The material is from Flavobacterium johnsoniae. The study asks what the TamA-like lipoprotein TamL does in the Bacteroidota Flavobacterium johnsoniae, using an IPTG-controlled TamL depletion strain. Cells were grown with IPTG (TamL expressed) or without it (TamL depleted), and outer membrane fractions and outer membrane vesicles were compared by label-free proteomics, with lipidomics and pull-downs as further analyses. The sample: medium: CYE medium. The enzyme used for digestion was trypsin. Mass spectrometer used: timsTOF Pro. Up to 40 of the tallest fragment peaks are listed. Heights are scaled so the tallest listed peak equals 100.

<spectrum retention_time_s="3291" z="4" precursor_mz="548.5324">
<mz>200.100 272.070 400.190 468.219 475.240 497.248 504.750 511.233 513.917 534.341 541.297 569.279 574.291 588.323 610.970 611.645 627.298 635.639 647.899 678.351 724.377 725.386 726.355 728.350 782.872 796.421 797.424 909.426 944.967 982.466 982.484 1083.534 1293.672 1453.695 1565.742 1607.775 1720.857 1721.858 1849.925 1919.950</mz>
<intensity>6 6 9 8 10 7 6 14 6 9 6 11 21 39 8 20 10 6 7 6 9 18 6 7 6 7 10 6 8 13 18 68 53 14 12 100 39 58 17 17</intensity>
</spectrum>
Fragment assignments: 475.240 y3, 588.323 y4, 725.386 y5, 796.421 y6, 982.484 y8, 1083.534 y9, 1293.672 y11, 1453.695 y12, 1607.775 y14, 1720.857 y15, 574.291 y15+++, 1919.950 y17, 1721.858 y15 iso1
Possible identities:
#1 ATVAQIAT(-18.01)C(+57.02)PITGEAHLYHR, 45%
#2 AT(-18.01)VAQIATC(+57.02)PITGEAHLYHR, 40%
Source protein: Large ribosomal subunit protein bL32 (rpmF, A5FM90); Measured neutral mass: 2190.100 Da